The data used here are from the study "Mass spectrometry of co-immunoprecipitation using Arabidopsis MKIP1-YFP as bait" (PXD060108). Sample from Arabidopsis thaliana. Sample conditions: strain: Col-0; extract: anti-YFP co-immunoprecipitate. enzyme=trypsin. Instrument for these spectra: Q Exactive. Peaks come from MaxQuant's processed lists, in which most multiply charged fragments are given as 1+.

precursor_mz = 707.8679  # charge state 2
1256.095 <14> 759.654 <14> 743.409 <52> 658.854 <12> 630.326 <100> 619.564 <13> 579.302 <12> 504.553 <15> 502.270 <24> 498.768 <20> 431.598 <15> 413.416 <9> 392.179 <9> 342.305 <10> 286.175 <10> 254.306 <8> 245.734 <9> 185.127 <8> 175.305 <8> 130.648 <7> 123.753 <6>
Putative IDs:
- IATEEQIQAQQR, high
Modifications: none | Chemical formula: C58H99N19O22 | Error: +0.0 ppm | Explained intensity: 52% | Bond coverage: 5 of 11 | Precursor neutral mass: 1413.721 Da | Order not fixed by the main ion series: I1-A2, E4-Q6, A9-R12
Peak labels: y5 at 630.326 | y6 at 743.409 | y4 at 502.270 | b3 at 286.175 | b2 at 185.127